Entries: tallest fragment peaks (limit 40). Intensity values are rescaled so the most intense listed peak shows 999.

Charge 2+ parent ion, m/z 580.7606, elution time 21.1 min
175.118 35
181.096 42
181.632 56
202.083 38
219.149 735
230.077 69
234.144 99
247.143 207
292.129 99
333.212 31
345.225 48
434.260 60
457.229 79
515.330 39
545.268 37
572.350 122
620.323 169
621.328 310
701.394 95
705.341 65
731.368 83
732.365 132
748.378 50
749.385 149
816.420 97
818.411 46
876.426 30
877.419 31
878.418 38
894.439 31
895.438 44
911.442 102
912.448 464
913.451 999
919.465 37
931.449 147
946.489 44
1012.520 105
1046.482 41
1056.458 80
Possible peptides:
  NDDDEGGLGIR [0.99]
Formula: C45H73N15O21; Calculated monoisotopic mass: 1159.5105 Da; Mass error: -3.4 ppm; Matched intensity: 14%; Protein match: Protein SPT2 (SPT2, P06843); Protein's organism: Saccharomyces cerevisiae; Neutral mass: 1159.507 Da
Annotated peaks:
175.118 35 y1
181.096 42 ?
181.632 56 ?
202.083 38 a2
219.149 735 ?
230.077 69 b2
234.144 99 ?
247.143 207 ?
292.129 99 ?
333.212 31 ?
345.225 48 y3
434.260 60 ?
457.229 79 ?
515.330 39 y5
545.268 37 ?
572.350 122 y6
620.323 169 ?
621.328 310 ?
701.394 95 y7
705.341 65 ?
731.368 83 ?
732.365 132 ?
748.378 50 ?
749.385 149 ?
816.420 97 y8
818.411 46 ?
876.426 30 ?
877.419 31 ?
878.418 38 ?
894.439 31 ?
895.438 44 ?
911.442 102 ?
912.448 464 ?
913.451 999 ?
919.465 37 ?
931.449 147 y9
946.489 44 ?
1012.520 105 ?
1046.482 41 y10
1056.458 80 ?

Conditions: Taxonomy: Saccharomyces cerevisiae. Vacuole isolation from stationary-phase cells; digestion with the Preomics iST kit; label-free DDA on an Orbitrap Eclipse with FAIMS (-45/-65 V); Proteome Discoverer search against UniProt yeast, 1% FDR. Protease: trypsin. Instrument: Orbitrap Eclipse; fragmentation: HCD.